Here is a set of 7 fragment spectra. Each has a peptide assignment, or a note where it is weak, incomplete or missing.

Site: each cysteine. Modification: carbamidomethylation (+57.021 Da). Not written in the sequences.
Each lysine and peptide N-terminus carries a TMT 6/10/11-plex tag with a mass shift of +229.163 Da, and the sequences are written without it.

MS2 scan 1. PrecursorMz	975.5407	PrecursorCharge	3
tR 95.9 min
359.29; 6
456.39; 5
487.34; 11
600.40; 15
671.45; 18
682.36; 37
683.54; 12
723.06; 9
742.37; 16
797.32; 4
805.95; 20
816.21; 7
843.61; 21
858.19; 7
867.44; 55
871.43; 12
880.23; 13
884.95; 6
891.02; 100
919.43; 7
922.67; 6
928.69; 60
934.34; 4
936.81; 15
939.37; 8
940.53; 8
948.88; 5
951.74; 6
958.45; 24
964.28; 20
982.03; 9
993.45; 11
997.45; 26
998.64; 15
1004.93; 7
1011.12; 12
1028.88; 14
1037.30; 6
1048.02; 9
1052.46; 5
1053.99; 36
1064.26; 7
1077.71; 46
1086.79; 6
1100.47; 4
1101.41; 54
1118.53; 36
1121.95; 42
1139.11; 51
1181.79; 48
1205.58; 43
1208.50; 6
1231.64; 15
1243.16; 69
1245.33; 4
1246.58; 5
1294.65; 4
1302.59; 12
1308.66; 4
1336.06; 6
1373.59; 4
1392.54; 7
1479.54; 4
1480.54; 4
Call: ALVNLAADPNVHWQLLAADPELPAR at M+1 [45%]; else VRPNSRIYNRFFTLDTDLQALR [10%]; else none of these [45%]
Peak annotations (best match):
359.29; 6 (none)
456.39; 5 (y4)
487.34; 11 (none)
600.40; 15 (none)
671.45; 18 (none)
682.36; 37 (y6)
683.54; 12 (y6 iso1)
723.06; 9 (b12^2)
742.37; 16 (none)
797.32; 4 (y7)
805.95; 20 (none)
816.21; 7 (b13^2)
843.61; 21 (none)
858.19; 7 (none)
867.44; 55 (none)
871.43; 12 (b14-NH3^2 or b14-H2O^2)
880.23; 13 (b14^2)
884.95; 6 (none)
891.02; 100 (none)
919.43; 7 (none)
922.67; 6 (none)
928.69; 60 (none)
934.34; 4 (none)
936.81; 15 (b15^2)
939.37; 8 (y9)
940.53; 8 (none)
948.88; 5 (none)
951.74; 6 (none)
958.45; 24 (none)
964.28; 20 (y17^2)
982.03; 9 (none)
993.45; 11 (b16^2)
997.45; 26 (b8)
998.64; 15 (b8 iso1)
1004.93; 7 (none)
1011.12; 12 (none)
1028.88; 14 (b17^2)
1037.30; 6 (none)
1048.02; 9 (y19-H2O^2)
1052.46; 5 (y10)
1053.99; 36 (none)
1064.26; 7 (b18^2)
1077.71; 46 (b9-NH3)
1086.79; 6 (none)
1100.47; 4 (none)
1101.41; 54 (none)
1118.53; 36 (none)
1121.95; 42 (b19^2)
1139.11; 51 (none)
1181.79; 48 (none)
1205.58; 43 (none)
1208.50; 6 (b10)
1231.64; 15 (none)
1243.16; 69 (none)
1245.33; 4 (none)
1246.58; 5 (none)
1294.65; 4 (none)
1302.59; 12 (none)
1308.66; 4 (none)
1336.06; 6 (none)
1373.59; 4 (none)
1392.54; 7 (none)
1479.54; 4 (none)
1480.54; 4 (none)

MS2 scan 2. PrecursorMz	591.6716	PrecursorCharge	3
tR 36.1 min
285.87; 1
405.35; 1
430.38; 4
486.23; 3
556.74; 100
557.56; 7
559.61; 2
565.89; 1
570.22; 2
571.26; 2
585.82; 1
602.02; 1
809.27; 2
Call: no reliable match

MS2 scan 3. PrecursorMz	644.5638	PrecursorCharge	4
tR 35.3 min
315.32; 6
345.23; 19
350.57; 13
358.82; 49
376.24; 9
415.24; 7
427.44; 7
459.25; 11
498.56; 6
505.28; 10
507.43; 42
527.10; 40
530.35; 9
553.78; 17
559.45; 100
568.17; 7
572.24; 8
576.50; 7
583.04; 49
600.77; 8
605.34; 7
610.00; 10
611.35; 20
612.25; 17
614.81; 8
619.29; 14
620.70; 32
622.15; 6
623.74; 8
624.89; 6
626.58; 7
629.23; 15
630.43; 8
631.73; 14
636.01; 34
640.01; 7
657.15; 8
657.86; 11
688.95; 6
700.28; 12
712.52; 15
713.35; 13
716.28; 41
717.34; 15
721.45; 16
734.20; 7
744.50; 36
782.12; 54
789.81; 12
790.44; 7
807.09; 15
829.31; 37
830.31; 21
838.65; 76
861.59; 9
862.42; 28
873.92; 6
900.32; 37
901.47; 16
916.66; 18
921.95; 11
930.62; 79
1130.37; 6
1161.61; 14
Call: N[Deamidated]NLGAEAPHQNGECHPNEK [65%]; else NN[Deamidated]LGAEAPHQNGECHPNEK [30%]
Peak annotations (best match):
315.32; 6 (none)
345.23; 19 (b1)
350.57; 13 (none)
358.82; 49 (y4^2)
376.24; 9 (y1)
415.24; 7 (none)
427.44; 7 (y5^2)
459.25; 11 (b2)
498.56; 6 (none)
505.28; 10 (y2)
507.43; 42 (y6^2)
527.10; 40 (y11^3)
530.35; 9 (none)
553.78; 17 (none)
559.45; 100 (y12^3)
568.17; 7 (none)
572.24; 8 (b3)
576.50; 7 (none)
583.04; 49 (y13^3)
600.77; 8 (none)
605.34; 7 (none)
610.00; 10 (none)
611.35; 20 (b4-H2O)
612.25; 17 (none)
614.81; 8 (none)
619.29; 14 (y3)
620.70; 32 (b15^3)
622.15; 6 (none)
623.74; 8 (none)
624.89; 6 (none)
626.58; 7 (none)
629.23; 15 (b4)
630.43; 8 (none)
631.73; 14 (b10^2)
636.01; 34 (none)
640.01; 7 (prec-H2O^4)
657.15; 8 (y9^2)
657.86; 11 (none)
688.95; 6 (b11^2)
700.28; 12 (b5)
712.52; 15 (none)
713.35; 13 (none)
716.28; 41 (y4)
717.34; 15 (none)
721.45; 16 (y10^2)
734.20; 7 (none)
744.50; 36 (y18^3)
782.12; 54 (b13^2)
789.81; 12 (y11^2)
790.44; 7 (none)
807.09; 15 (none)
829.31; 37 (b6)
830.31; 21 (b6 iso1)
838.65; 76 (y12^2)
861.59; 9 (none)
862.42; 28 (none)
873.92; 6 (y13^2)
900.32; 37 (b7)
901.47; 16 (b7 iso1)
916.66; 18 (none)
921.95; 11 (none)
930.62; 79 (b15^2)
1130.37; 6 (none)
1161.61; 14 (none)

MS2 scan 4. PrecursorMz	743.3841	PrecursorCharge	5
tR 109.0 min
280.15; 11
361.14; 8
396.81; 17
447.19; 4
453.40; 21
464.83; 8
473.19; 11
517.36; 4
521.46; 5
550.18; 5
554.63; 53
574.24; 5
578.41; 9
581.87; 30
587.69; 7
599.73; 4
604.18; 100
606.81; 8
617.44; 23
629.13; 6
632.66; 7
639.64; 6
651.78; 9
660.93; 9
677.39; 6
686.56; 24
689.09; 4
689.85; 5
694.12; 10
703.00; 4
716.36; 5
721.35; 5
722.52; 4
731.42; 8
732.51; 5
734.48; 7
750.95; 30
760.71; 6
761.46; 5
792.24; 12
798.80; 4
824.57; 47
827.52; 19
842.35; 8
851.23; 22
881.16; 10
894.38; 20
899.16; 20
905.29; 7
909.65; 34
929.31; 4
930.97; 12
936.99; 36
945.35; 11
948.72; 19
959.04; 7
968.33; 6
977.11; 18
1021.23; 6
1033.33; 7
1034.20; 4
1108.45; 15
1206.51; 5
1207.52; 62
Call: SSAVM[Oxidation]ALQEASEAYLVGLFEDTNLCAIHAK [99%]
Peak annotations:
280.15; 11 (none)
361.14; 8 (none)
396.81; 17 (b6^2)
447.19; 4 (none)
453.40; 21 (b7^2)
464.83; 8 (y6^2)
473.19; 11 (none)
517.36; 4 (none)
521.46; 5 (y7^2)
550.18; 5 (none)
554.63; 53 (none)
574.24; 5 (b4)
578.41; 9 (y8^2)
581.87; 30 (b9^2)
587.69; 7 (none)
599.73; 4 (none)
604.18; 100 (none)
606.81; 8 (none)
617.44; 23 (b10^2)
629.13; 6 (none)
632.66; 7 (none)
639.64; 6 (none)
651.78; 9 (none)
660.93; 9 (b11^2)
677.39; 6 (none)
686.56; 24 (y10^2)
689.09; 4 (none)
689.85; 5 (none)
694.12; 10 (none)
703.00; 4 (none)
716.36; 5 (none)
721.35; 5 (b5)
722.52; 4 (none)
731.42; 8 (none)
732.51; 5 (none)
734.48; 7 (none)
750.95; 30 (y11^2)
760.71; 6 (none)
761.46; 5 (none)
792.24; 12 (b6)
798.80; 4 (none)
824.57; 47 (y12^2)
827.52; 19 (y20^3)
842.35; 8 (none)
851.23; 22 (y21^3)
881.16; 10 (y13^2)
894.38; 20 (y22^3)
899.16; 20 (b15^2)
905.29; 7 (none)
909.65; 34 (y14^2)
929.31; 4 (none)
930.97; 12 (none)
936.99; 36 (y23^3)
945.35; 11 (none)
948.72; 19 (b16^2)
959.04; 7 (y15^2)
968.33; 6 (none)
977.11; 18 (b17^2)
1021.23; 6 (none)
1033.33; 7 (none)
1034.20; 4 (none)
1108.45; 15 (none)
1206.51; 5 (none)
1207.52; 62 (none)

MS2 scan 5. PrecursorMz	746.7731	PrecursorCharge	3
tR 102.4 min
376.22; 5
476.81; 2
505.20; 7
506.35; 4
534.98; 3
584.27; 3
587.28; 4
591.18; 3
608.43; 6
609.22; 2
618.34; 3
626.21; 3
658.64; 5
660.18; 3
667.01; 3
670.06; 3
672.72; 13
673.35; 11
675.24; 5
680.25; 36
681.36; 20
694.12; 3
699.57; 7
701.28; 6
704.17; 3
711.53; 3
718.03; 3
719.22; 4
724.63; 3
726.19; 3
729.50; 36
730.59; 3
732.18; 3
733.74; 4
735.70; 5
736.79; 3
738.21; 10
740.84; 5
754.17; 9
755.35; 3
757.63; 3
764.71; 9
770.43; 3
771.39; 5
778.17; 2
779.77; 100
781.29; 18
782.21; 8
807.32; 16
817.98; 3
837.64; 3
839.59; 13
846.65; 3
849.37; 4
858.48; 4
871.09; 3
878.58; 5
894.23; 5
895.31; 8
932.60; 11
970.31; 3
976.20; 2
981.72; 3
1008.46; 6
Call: VQPTVSLGGFEITPPVVLR [90%]
Peak annotations:
376.22; 5 (none)
476.81; 2 (none)
505.20; 7 (none)
506.35; 4 (none)
534.98; 3 (none)
584.27; 3 (none)
587.28; 4 (none)
591.18; 3 (none)
608.43; 6 (none)
609.22; 2 (none)
618.34; 3 (none)
626.21; 3 (none)
658.64; 5 (none)
660.18; 3 (none)
667.01; 3 (none)
670.06; 3 (none)
672.72; 13 (b11^2)
673.35; 11 (none)
675.24; 5 (none)
680.25; 36 (y6)
681.36; 20 (y6 iso1)
694.12; 3 (none)
699.57; 7 (none)
701.28; 6 (none)
704.17; 3 (none)
711.53; 3 (none)
718.03; 3 (none)
719.22; 4 (none)
724.63; 3 (none)
726.19; 3 (none)
729.50; 36 (b12^2)
730.59; 3 (none)
732.18; 3 (none)
733.74; 4 (none)
735.70; 5 (none)
736.79; 3 (none)
738.21; 10 (none)
740.84; 5 (none)
754.17; 9 (b5)
755.35; 3 (b5 iso1)
757.63; 3 (none)
764.71; 9 (none)
770.43; 3 (none)
771.39; 5 (none)
778.17; 2 (none)
779.77; 100 (b13^2)
781.29; 18 (y7)
782.21; 8 (y7 iso1)
807.32; 16 (none)
817.98; 3 (none)
837.64; 3 (none)
839.59; 13 (none)
846.65; 3 (none)
849.37; 4 (none)
858.48; 4 (none)
871.09; 3 (none)
878.58; 5 (none)
894.23; 5 (none)
895.31; 8 (none)
932.60; 11 (none)
970.31; 3 (none)
976.20; 2 (none)
981.72; 3 (none)
1008.46; 6 (none)

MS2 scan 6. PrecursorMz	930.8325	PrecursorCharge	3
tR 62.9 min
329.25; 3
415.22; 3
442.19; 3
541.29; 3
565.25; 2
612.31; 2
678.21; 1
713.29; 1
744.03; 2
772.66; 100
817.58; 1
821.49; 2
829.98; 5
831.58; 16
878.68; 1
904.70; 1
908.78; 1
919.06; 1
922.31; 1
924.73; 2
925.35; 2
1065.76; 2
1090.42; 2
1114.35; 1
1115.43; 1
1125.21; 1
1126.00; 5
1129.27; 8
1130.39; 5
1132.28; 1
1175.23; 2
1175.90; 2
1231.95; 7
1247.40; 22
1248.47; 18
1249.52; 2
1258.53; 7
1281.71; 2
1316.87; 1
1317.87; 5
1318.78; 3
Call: VLVATCTSAN[Deamidated]GKPPSAVSWETR [98%]
Peak annotations:
329.25; 3 (b1)
415.22; 3 (none)
442.19; 3 (b2)
541.29; 3 (b3)
565.25; 2 (none)
612.31; 2 (b4)
678.21; 1 (none)
713.29; 1 (none)
744.03; 2 (none)
772.66; 100 (y12^2)
817.58; 1 (none)
821.49; 2 (none)
829.98; 5 (y13^2)
831.58; 16 (b12^2)
878.68; 1 (none)
904.70; 1 (none)
908.78; 1 (none)
919.06; 1 (none)
922.31; 1 (none)
924.73; 2 (prec-H2O^3)
925.35; 2 (none)
1065.76; 2 (none)
1090.42; 2 (none)
1114.35; 1 (none)
1115.43; 1 (none)
1125.21; 1 (none)
1126.00; 5 (y19^2)
1129.27; 8 (y10)
1130.39; 5 (y10 iso1)
1132.28; 1 (none)
1175.23; 2 (none)
1175.90; 2 (none)
1231.95; 7 (y21^2)
1247.40; 22 (b10)
1248.47; 18 (b10 iso1)
1249.52; 2 (none)
1258.53; 7 (b20^2)
1281.71; 2 (none)
1316.87; 1 (none)
1317.87; 5 (none)
1318.78; 3 (none)

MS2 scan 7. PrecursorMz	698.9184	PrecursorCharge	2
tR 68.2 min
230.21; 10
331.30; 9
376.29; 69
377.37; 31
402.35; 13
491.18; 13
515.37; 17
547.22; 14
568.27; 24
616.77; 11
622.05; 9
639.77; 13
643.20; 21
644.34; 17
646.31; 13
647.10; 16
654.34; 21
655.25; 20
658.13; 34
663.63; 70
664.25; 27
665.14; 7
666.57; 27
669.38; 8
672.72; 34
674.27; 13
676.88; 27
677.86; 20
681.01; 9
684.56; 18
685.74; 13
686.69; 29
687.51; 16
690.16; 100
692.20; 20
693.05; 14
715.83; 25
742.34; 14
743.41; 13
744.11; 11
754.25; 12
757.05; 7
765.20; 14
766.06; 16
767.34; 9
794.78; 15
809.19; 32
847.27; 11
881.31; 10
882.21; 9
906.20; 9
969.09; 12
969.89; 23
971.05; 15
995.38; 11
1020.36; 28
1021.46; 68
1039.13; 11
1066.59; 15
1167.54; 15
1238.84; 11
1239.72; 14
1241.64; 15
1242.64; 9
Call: TALQVYDK at M+1 [95%]
Peak annotations:
230.21; 10 (none)
331.30; 9 (b1)
376.29; 69 (y1)
377.37; 31 (none)
402.35; 13 (b2)
491.18; 13 (y2)
515.37; 17 (b3)
547.22; 14 (none)
568.27; 24 (none)
616.77; 11 (none)
622.05; 9 (none)
639.77; 13 (none)
643.20; 21 (b4)
644.34; 17 (none)
646.31; 13 (none)
647.10; 16 (none)
654.34; 21 (y3)
655.25; 20 (none)
658.13; 34 (none)
663.63; 70 (none)
664.25; 27 (none)
665.14; 7 (none)
666.57; 27 (none)
669.38; 8 (none)
672.72; 34 (none)
674.27; 13 (none)
676.88; 27 (none)
677.86; 20 (none)
681.01; 9 (none)
684.56; 18 (none)
685.74; 13 (none)
686.69; 29 (none)
687.51; 16 (none)
690.16; 100 (none)
692.20; 20 (none)
693.05; 14 (none)
715.83; 25 (none)
742.34; 14 (b5)
743.41; 13 (none)
744.11; 11 (none)
754.25; 12 (none)
757.05; 7 (none)
765.20; 14 (none)
766.06; 16 (none)
767.34; 9 (none)
794.78; 15 (none)
809.19; 32 (none)
847.27; 11 (none)
881.31; 10 (y5)
882.21; 9 (none)
906.20; 9 (none)
969.09; 12 (none)
969.89; 23 (none)
971.05; 15 (none)
995.38; 11 (none)
1020.36; 28 (b7)
1021.46; 68 (none)
1039.13; 11 (none)
1066.59; 15 (none)
1167.54; 15 (none)
1238.84; 11 (none)
1239.72; 14 (none)
1241.64; 15 (none)
1242.64; 9 (none)

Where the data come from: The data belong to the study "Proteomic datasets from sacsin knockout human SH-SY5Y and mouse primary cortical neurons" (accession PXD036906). This one is from Mus musculus. Peptides were produced with trypsin as the protease. For these spectra the fragmentation method was CID. Fragments were measured at unit resolution, so match them within 0.5 m/z.